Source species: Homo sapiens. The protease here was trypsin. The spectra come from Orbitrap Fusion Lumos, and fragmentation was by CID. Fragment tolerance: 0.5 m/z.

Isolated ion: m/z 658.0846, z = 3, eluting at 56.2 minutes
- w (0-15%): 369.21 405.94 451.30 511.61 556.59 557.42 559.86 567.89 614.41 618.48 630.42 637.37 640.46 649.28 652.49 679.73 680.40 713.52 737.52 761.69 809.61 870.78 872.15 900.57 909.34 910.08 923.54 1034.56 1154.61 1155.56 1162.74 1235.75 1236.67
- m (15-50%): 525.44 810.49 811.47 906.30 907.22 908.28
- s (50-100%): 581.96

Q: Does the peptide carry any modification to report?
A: Yes (a TMTpro tag on the N-terminus, a TMTpro tag on K1 and a TMTpro tag on K9).

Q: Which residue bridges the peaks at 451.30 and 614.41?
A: gap=163.11; residue=tyrosine (Y); residue mass=163.06

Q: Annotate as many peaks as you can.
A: 451.30 = y1 +K[+304.2071] | 614.41 = y2 +Y | 713.52 = y3 +V | 810.49 = y4 +P | 405.94 = y4++ | 923.54 = y5 +L | 1235.75 = y8 +PSQ | 618.48 = y8++ | 737.52 = b1 +[+304.2071]-K[+304.2071] | 369.21 = b1++ | 525.44 = b4++ +PSQ | 1162.74 = b5 +L | 581.96 = b5++ | 630.42 = b6++ +P | 679.73 = b7++ +V | 761.69 = b8++ +Y | 811.47 = y4 M+1 | 1236.67 = y8 M+1

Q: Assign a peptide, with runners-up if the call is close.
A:
- [+304.2071]-K[+304.2071]PSQLPVYK[+304.2071] [very strong]

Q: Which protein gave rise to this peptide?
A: Adenomatous polyposis coli protein (APC, P25054), residues 1608 to 1616.

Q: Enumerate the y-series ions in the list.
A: y1, y2, y3, y4, y5 and y8.

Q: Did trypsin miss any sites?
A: No missed cleavages.

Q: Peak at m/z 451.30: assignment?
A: At m/z 451.30 the ion is y1, which denotes the last residue (K), charge 1+.